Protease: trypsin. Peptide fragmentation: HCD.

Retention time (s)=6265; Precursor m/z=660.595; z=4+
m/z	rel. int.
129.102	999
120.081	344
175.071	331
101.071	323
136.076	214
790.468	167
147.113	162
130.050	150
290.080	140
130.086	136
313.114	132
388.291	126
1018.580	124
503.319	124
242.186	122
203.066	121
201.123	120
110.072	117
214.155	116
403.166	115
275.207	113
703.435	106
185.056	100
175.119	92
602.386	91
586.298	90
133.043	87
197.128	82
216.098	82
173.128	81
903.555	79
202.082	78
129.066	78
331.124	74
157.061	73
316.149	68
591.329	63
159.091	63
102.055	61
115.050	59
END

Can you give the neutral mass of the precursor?
Using (m/z − 1.00728) × 4, the mass is 2638.351 Da.

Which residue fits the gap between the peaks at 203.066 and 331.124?
They sit 128.058 apart, and that matches glutamine (Q) (residue mass 128.059).

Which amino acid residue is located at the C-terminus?
Lysine, symbol K.

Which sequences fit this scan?
#1 DSQIC[Carbamidomethyl]ELKYDKQIDLSTVDLKK: 99%

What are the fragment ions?
- 101.071: imm. Q
- 102.055: imm. E
- 129.102: y1-H2O
- 130.086: y1-NH3
- 133.043: imm. C(cam)
- 136.076: imm. Y
- 147.113: y1
- 175.071: a2
- 185.056: b2-H2O
- 203.066: b2
- 275.207: y2
- 313.114: b3-H2O
- 316.149: DLS internal
- 331.124: b3
- 388.291: y3
- 403.166: IC[Carbamidomethyl]E internal
- 503.319: y4
- 602.386: y5
- 703.435: y6
- 790.468: y7
- 903.555: y8
- 1018.580: y9

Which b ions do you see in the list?
b2 and b3.